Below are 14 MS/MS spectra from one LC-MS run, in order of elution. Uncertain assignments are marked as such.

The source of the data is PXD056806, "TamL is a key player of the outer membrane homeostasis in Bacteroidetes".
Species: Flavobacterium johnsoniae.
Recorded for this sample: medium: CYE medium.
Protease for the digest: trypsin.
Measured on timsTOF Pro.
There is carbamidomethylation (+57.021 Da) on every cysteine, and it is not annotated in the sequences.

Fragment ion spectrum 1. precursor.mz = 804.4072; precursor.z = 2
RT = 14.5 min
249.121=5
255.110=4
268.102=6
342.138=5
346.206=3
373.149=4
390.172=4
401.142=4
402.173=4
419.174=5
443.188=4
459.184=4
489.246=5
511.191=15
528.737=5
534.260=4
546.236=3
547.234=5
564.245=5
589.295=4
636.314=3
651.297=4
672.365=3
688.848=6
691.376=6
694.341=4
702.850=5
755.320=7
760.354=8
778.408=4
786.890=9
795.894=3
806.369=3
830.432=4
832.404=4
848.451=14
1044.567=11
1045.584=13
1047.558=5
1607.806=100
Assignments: 1607.806 (precursor), 848.451 (y9), 1044.567 (y11), 760.354 (b8), 702.850 (b15^2), 564.245 (b6), 694.341 (b15-NH3^2), 830.432 (y9-H2O), 546.236 (b6-H2O), 795.894 (precursor-NH3^2), 346.206 (y4), 672.365 (y7-H2O)
Matches:
- GFGSSQPVASN[+0.9840]KTAAGK 60%
- something unlisted 40%

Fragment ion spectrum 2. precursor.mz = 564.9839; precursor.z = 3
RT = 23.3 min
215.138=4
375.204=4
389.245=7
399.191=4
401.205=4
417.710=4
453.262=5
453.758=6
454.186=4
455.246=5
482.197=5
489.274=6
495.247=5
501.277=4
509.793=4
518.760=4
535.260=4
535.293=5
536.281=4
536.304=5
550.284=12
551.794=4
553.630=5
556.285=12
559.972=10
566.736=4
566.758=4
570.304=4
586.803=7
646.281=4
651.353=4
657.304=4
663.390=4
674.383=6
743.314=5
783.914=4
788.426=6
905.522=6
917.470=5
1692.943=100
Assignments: 1692.943 (precursor), 788.426 (y8), 674.383 (y7), 905.522 (b8), 535.293 (b5), 917.470 (y9), 453.262 (b8^2), 501.277 (b9-H2O^2), 663.390 (b6)
Matches:
- [-18.0106]-EGRPIKIENNTIAGAK 25%
- something unlisted 75%

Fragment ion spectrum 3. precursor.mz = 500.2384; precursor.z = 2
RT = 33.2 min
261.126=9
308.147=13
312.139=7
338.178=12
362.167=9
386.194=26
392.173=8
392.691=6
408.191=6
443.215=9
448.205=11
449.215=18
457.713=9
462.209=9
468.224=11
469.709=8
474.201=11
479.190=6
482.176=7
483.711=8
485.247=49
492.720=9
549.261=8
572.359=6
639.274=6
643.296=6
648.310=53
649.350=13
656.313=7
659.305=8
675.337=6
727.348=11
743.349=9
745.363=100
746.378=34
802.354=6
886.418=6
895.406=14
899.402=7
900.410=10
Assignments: 745.363 (y5), 648.310 (y4), 485.247 (y3), 338.178 (y2), 474.201 (internal YFY), 468.224 (y3-NH3), 443.215 (y7^2), 408.191 (internal PYF)
Matches:
- NGT[-18.0106]PYFYR 85%
- something unlisted 15%
PTMs: dehydration on T3; Error: +1.2 ppm

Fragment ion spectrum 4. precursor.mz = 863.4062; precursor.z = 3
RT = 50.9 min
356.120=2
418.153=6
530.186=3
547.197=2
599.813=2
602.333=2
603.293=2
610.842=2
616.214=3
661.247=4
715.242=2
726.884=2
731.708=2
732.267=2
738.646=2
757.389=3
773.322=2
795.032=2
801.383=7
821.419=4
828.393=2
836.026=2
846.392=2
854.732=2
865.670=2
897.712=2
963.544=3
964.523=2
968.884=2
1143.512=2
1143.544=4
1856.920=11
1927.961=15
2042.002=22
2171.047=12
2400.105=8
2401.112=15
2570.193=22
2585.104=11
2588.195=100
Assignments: 2588.195 (precursor), 2042.002 (y18), 1927.961 (y17), 2401.112 (y21 isotope), 2171.047 (y19), 1856.920 (y16), 2400.105 (y21), 418.153 (b4), 661.247 (b6), 821.419 (y14^2), 1143.544 (y20^2), 757.389 (y13^2), 732.267 (b7), 715.242 (b7-NH3), 547.197 (b5)
Matches:
- STNDENATNQMYQKPN[+0.9840]GTLLGYK 75%
- STNDENATNQMYQ[+0.9840]KPNGTLLGYK 10%
- something unlisted 15%
Too few site-determining ions to place the modification firmly.

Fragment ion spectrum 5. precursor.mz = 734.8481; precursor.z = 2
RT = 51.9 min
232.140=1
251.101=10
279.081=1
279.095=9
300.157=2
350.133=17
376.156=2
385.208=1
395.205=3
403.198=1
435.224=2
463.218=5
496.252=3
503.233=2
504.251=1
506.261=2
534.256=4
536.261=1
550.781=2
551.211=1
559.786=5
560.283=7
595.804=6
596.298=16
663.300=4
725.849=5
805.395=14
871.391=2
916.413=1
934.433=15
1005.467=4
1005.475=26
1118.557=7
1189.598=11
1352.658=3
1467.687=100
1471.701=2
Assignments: no assignments
Matches: none found

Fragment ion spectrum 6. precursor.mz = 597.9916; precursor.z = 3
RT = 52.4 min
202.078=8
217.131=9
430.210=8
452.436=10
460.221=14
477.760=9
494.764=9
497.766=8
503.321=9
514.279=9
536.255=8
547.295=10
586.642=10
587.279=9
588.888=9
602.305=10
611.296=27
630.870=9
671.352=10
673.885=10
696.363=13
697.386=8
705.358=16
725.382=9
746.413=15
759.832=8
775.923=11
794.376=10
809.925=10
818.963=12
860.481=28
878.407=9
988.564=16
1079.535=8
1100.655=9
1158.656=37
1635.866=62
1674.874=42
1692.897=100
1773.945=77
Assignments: 1692.897 (y17), 1635.866 (y16), 1674.874 (y17-H2O), 1158.656 (y11), 860.481 (y8), 746.413 (y14^2), 809.925 (y16-NH3^2), 503.321 (y4), 430.210 (b5-H2O)
Matches:
- VGSGFSVGLQGSVNKIDK 90%
PTMs: none; Error: +0.2 ppm; Specificity: one end was not made by the enzyme

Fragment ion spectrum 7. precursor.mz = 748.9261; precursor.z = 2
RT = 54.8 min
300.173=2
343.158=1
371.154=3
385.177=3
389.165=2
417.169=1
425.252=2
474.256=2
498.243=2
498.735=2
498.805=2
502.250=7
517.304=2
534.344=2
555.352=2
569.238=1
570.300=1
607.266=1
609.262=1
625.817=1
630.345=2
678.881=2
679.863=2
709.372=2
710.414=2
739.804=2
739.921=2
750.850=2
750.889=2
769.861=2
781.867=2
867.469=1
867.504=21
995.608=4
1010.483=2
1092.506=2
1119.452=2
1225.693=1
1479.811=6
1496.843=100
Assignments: 1496.843 (precursor), 867.504 (y8), 502.250 (b5), 995.608 (y9), 371.154 (b4-H2O), 425.252 (y8-H2O^2), 630.345 (b6), 739.921 (precursor-H2O^2), 389.165 (b4), 474.256 (a5), 1225.693 (b12)
Matches:
- DSSVLKPGQIISPR 70%
- something unlisted 30%

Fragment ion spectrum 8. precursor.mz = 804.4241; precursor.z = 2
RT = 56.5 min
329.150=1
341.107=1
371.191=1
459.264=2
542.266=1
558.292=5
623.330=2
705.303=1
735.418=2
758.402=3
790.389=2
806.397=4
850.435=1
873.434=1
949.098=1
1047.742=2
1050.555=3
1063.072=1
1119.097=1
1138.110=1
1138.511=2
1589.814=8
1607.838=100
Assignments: 1607.838 (precursor), 558.292 (b5), 1050.555 (y9), 758.402 (b7), 459.264 (y4), 735.418 (y6), 623.330 (y11-H2O^2), 850.435 (y7), 873.434 (b8), 371.191 (b7-NH3^2)
Matches:
- KTDNVSLDIYGLNR 90%
PTMs: none; Error: +1.3 ppm; Specificity: one end was not made by the enzyme

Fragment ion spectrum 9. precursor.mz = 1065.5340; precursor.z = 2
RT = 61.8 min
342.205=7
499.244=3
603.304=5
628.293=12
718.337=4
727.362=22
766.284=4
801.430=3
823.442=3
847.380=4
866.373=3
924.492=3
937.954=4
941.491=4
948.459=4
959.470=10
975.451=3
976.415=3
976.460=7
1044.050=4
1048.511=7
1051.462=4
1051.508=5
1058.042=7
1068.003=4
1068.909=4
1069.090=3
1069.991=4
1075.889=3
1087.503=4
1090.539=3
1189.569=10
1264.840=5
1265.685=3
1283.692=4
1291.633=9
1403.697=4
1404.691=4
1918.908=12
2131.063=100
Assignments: 727.362 (b7), 628.293 (b6), 959.470 (y17^2), 1189.569 (y10), 342.205 (b3), 603.304 (y5), 941.491 (b9), 1404.691 (y12 isotope), 1403.697 (y12), 847.380 (y7), 718.337 (y6), 1283.692 (b12), 1265.685 (b12-H2O), 975.451 (y8)
Matches:
- VIEN[+0.9840]GNVITTIQEDNNDIK 70%
- VIENGN[+0.9840]VITTIQEDNNDIK 25%
Too few site-determining ions to place the modification firmly.

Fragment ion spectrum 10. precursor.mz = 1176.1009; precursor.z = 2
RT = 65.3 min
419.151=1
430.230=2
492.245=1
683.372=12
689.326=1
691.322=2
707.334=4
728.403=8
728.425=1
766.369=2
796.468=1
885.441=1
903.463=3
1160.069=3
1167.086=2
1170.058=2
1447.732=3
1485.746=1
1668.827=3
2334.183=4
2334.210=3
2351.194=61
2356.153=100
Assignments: 2351.194 (precursor), 683.372 (y6), 707.334 (b7), 903.463 (b9), 1668.827 (b17), 1167.086 (precursor-H2O^2), 492.245 (b4), 885.441 (b9-H2O), 689.326 (b7-H2O), 796.468 (y7)
Matches:
- NYTIGGTPVPGQSPN[+0.9840]AIPNPDLK 20%
- NYTIGGTPVPGQSPNAIPNPDLK selected as M+1 20%
- NYTIGGTPVPGQ[+0.9840]SPNAIPNPDLK 15%
- something unlisted 45%

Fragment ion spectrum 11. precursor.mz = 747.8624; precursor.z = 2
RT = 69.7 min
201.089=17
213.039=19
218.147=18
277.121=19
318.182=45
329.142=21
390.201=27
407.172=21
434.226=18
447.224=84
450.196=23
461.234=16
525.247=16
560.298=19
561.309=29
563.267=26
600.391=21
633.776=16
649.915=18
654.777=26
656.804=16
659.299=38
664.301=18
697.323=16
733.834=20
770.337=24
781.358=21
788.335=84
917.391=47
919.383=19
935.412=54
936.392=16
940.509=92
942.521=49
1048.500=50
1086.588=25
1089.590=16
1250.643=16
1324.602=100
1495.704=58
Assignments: 1324.602 (y11), 447.224 (b4), 788.335 (y7), 935.412 (y8), 1048.500 (y9), 917.391 (y8-H2O), 318.182 (b3), 659.299 (y6), 390.201 (internal FEI), 770.337 (y7-H2O), 560.298 (b5), 434.226 (y4), 218.147 (y2)
Matches:
- AVFEIFENE[-18.0106]TDAK 55%
- AVFEIFE[-18.0106]NETDAK 10%
- something unlisted 35%
Too few site-determining ions to place the modification firmly.

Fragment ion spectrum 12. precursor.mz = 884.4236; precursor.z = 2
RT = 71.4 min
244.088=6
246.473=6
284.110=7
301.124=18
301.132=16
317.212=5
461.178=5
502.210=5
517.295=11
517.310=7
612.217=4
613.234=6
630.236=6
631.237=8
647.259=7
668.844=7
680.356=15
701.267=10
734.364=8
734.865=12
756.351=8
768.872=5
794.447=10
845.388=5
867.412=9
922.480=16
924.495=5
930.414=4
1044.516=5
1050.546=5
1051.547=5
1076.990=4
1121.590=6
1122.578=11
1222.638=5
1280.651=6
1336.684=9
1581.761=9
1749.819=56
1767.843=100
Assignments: 1767.843 (precursor), 922.480 (y8), 301.132 (b2), 680.356 (y6), 734.865 (y14^2 isotope), 517.295 (y5), 701.267 (b7-NH3), 1336.684 (y13), 1581.761 (y15), 734.364 (y14^2), 647.259 (b6), 668.844 (y13^2), 630.236 (b6-NH3), 1121.590 (y10), 1051.547 (y9 isotope), 1050.546 (y9), 1222.638 (y11)
Matches:
- WNMGGTAQELYEAGIK 99%
PTMs: none; Error: +1.6 ppm; Specificity: one end was not made by the enzyme

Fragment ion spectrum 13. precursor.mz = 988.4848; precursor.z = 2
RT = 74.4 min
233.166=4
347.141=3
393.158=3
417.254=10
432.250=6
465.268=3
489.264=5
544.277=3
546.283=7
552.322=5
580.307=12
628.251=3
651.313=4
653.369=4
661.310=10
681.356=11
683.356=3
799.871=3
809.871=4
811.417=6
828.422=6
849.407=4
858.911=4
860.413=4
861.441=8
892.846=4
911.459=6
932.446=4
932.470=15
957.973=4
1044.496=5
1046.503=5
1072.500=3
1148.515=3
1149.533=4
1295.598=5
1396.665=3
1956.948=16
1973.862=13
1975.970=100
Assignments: 932.470 (y9), 580.307 (b5), 681.356 (b6), 661.310 (y6), 417.254 (b4), 861.441 (y8), 546.283 (y5), 828.422 (b7), 432.250 (y4), 911.459 (b8-H2O), 1044.496 (b9), 1295.598 (y12), 233.166 (a2), 849.407 (y16-H2O^2), 799.871 (y15-H2O^2), 1148.515 (y11), 1396.665 (y13)
Matches:
- LFVGYTFTDASIDNN[+0.9840]GIK 85%
- something unlisted 15%
PTMs: deamidation on N15; Error: -1.2 ppm

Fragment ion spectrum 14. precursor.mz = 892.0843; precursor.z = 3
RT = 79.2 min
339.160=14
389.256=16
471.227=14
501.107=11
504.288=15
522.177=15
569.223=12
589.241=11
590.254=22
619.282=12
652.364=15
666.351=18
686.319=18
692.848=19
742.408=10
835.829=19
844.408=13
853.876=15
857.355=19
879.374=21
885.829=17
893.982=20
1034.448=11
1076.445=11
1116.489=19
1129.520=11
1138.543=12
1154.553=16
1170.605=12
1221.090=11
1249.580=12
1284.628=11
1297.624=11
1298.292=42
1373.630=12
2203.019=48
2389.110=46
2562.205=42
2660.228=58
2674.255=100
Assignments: 2389.110 (y21), 692.848 (y12^2), 389.256 (y4), 471.227 (b5), 569.223 (b6-NH3), 1129.520 (y20-NH3^2)
Matches:
- LGDNADM[+15.9949]AMIELVDFNELYN[+0.9840]GGKK 60%
- something unlisted 40%